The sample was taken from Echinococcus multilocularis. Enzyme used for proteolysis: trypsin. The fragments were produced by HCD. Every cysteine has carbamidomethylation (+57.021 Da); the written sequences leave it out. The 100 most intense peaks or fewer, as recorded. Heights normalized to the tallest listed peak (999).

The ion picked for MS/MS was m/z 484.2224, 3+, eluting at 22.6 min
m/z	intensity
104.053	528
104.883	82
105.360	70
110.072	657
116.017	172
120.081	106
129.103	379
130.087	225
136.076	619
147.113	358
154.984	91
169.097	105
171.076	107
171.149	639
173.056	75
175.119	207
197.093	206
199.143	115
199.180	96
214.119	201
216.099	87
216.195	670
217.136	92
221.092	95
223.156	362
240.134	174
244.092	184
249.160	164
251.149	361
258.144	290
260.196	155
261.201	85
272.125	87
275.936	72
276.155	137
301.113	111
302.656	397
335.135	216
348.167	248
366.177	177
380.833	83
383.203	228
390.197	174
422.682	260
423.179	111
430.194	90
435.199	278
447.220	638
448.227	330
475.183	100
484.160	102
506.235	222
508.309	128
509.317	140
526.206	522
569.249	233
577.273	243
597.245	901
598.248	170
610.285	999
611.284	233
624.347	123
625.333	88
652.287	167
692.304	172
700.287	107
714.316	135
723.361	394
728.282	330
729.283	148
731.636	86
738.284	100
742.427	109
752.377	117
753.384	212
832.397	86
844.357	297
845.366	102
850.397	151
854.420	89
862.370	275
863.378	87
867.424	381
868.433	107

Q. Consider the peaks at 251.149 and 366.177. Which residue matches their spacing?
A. Gap: 115.028 | Match: aspartate (D) | Residue mass: 115.027

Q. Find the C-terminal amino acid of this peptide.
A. The residue is lysine (K).

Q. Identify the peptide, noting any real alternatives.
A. HIDCAMIYGNEK
How sure: near certain
Runners-up: none in contention

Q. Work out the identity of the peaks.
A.
mz,ion
147.113,y1
276.155,y2
390.197,y3
447.220,y4
610.285,y5
723.361,y6
854.420,y7
251.149,b2
366.177,b3
526.206,b4
597.245,b5
728.282,b6
129.103,y1-H2O
130.087,y1-NH3
258.144,y2-H2O
430.194,y4-NH3
348.167,b3-H2O
223.156,a2
569.249,a5
700.287,a6
216.099,internal-NE-CO
221.092,internal-YG
244.092,internal-NE
301.113,internal-GNE
335.135,internal-YGN
104.053,imm(M)
110.072,imm(H)
136.076,imm(Y)
448.227,y4 isotope
598.248,b5 isotope
611.284,y5 isotope
729.283,b6 isotope